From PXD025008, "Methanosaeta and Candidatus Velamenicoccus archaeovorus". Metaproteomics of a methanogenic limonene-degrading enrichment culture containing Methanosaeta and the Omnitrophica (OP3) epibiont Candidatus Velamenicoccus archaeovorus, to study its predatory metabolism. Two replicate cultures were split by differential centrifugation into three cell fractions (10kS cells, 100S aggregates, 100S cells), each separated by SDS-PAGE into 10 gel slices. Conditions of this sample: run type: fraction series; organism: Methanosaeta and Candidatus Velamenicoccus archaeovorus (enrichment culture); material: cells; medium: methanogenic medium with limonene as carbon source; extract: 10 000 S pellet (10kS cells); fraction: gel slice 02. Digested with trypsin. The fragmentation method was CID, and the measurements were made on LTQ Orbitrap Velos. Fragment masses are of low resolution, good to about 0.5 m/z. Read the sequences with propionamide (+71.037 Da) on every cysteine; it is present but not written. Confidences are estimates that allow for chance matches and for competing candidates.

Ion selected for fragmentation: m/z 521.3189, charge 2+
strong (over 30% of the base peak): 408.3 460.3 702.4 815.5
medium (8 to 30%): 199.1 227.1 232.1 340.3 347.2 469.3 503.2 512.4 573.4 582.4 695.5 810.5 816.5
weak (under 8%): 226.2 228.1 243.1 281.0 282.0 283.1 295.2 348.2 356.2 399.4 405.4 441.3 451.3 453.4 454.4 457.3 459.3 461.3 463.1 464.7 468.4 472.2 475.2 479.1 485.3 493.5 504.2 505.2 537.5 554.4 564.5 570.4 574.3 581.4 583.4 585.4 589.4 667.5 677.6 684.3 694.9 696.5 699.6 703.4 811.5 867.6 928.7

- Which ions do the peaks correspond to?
  232.1: y2, 347.2: y3, 460.3: y4, 573.4: y5, 702.4: y6, 815.5: y7, 408.3: y7++, 928.7: y8, 464.7: y8++, 227.1: b2, 340.3: b3, 469.3: b4, 582.4: b5, 695.5: b6, 810.5: b7, 867.6: b8, 684.3: y6-H2O, 451.3: b4-H2O, 564.5: b5-H2O, 199.1: a2, 441.3: a4, 554.4: a5, 512.4: parent-H2O++, 461.3: y4 isotope, 574.3: y5 isotope, 583.4: b5 isotope, 696.5: b6 isotope, 703.4: y6 isotope, 811.5: b7 isotope, 816.5: y7 isotope

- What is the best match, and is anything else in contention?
  LLIELLDGR
How sure: 99%

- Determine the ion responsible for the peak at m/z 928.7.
  The peak at m/z 928.7 is y8: the last 8 residues (LIELLDGR), charge 1+.